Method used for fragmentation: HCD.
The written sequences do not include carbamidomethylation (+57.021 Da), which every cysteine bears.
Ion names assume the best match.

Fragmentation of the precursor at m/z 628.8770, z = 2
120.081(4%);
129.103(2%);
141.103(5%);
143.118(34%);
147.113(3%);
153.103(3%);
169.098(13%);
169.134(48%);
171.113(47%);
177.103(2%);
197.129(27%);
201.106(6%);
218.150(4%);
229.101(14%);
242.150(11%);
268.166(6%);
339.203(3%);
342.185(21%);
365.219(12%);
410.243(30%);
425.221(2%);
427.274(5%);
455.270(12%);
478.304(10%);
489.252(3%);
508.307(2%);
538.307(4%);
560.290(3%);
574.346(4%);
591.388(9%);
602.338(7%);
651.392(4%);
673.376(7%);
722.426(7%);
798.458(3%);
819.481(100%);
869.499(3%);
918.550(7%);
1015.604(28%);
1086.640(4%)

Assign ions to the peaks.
{"147.113": "y1 +K", "218.150": "y2 +A", "365.219": "y3 +F", "478.304": "y4 +I", "591.388": "y5 +I", "722.426": "y6 +M", "819.481": "y7 +P", "410.243": "y7^2+", "918.550": "y8 +V", "1015.604": "y9 +P", "508.307": "y9^2+", "1086.640": "y10 +A", "171.113": "b2 +GL", "242.150": "b3 +A", "339.203": "b4 +P", "129.103": "y1-H2O", "153.103": "b2-H2O", "143.118": "a2", "141.103": "internal AP-CO", "169.098": "internal AP", "169.134": "internal PV-CO", "197.129": "internal PV", "201.106": "internal PM-CO", "229.101": "internal PM", "268.166": "internal APV", "342.185": "internal PMI", "425.221": "internal PVPM", "455.270": "internal PMII", "538.307": "internal PVPMI", "602.338": "internal PMIIF", "651.392": "internal PVPMII", "673.376": "internal PMIIFA", "120.081": "imm F"}

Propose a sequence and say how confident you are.
#1 GLAPVPMIIFAK - very strong

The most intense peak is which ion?
m/z 819.481 = y7; the last 7 residues (PMIIFAK), charge 1+.

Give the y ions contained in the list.
y1, y2, y3, y4, y5, y6, y7, y8, y9 and y10.

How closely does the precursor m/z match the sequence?
By calculation the m/z is 628.8754, which means an error of +2.5 ppm.